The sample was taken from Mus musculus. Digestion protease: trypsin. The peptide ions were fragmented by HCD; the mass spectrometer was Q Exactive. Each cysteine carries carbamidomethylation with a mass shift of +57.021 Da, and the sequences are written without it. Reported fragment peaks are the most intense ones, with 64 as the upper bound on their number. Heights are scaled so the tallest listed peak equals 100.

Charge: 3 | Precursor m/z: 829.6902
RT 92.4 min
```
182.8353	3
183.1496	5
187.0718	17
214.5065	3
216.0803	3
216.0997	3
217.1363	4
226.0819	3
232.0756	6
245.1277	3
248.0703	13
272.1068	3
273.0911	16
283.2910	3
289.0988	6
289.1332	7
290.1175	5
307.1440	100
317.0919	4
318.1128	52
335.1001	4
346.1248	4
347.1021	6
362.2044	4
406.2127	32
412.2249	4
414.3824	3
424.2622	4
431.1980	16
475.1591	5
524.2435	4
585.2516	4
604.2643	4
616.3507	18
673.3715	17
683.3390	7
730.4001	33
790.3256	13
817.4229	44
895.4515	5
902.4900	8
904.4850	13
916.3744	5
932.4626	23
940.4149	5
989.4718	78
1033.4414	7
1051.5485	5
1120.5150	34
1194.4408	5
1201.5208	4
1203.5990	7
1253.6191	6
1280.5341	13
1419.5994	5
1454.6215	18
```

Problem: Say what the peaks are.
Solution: y2+ = 307.1440; y3+ = 406.2127; y5+ = 616.3507; y6+ = 673.3715; y7+ = 730.4001; y8+ = 817.4229; y9+ = 932.4626; y10+ = 989.4718; y11+ = 1120.5150; y12+ = 1280.5341; y14+ = 1454.6215; b2+ = 187.0718; b3+ = 318.1128; b4+ = 431.1980; b8+ = 790.3256; b11+ = 1033.4414; y2-H2O+ = 289.1332; y20-NH3++ = 940.4149; b10-H2O+ = 916.3744; a3+ = 290.1175; int GAS = 216.0997; int CA = 232.0756; int SC = 248.0703; int CAG = 289.0988; int SSC-H2O = 317.0919; int SSC = 335.1001

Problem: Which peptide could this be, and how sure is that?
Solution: {"DAMICAGASGVSSCMGDSGGPLVCK": "99%"}

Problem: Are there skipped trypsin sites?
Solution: None present.

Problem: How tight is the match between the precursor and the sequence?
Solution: Since the calculated m/z is 829.6862, the error works out to +4.8 ppm.